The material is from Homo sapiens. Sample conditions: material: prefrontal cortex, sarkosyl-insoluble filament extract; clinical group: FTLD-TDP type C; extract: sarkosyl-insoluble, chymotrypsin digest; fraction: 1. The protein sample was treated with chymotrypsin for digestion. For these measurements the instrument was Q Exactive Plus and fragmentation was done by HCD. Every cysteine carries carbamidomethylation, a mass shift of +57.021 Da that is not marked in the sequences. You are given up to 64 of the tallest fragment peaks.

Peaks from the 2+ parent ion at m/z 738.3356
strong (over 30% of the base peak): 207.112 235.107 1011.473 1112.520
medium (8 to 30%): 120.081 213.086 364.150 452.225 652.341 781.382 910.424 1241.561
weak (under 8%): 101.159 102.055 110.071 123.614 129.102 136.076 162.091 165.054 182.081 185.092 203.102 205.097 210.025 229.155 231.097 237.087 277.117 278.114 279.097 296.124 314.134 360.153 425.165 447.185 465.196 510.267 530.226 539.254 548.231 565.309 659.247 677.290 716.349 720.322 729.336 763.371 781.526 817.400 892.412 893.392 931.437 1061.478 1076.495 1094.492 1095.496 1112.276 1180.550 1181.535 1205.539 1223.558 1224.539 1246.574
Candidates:
  SFETTEESLRNY | 99%
Chemical formula: C63H94N16O25 | Theoretical neutral mass: 1474.6576 Da | Error: -0.6 ppm | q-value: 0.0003 | Taxon: Homo sapiens | Neutral mass: 1474.657 Da
Annotated peaks:
ion	m/z
y1+	182.081
y2+	296.124
y3+	452.225
y4+	565.309
y5+	652.341
y6+	781.382
y7+	910.424
y8+	1011.473
y9+	1112.520
y10+	1241.561
b2+	235.107
b3+	364.150
b4+	465.196
b10+	1180.550
y2-H2O+	278.114
y2-NH3+	279.097
y6-H2O+	763.371
y7-H2O+	892.412
y7-NH3+	893.392
y9-NH3+	1095.496
y10-H2O+	1223.558
y10-NH3+	1224.539
b4-H2O+	447.185
b5-H2O+	548.231
a2+	207.112
parent-H2O++	729.336
internal TT-H2O	185.092
internal TT	203.102
internal ET-H2O	213.086
internal ET	231.097
internal FE	277.117
imm E	102.055
imm F	120.081
imm Y	136.076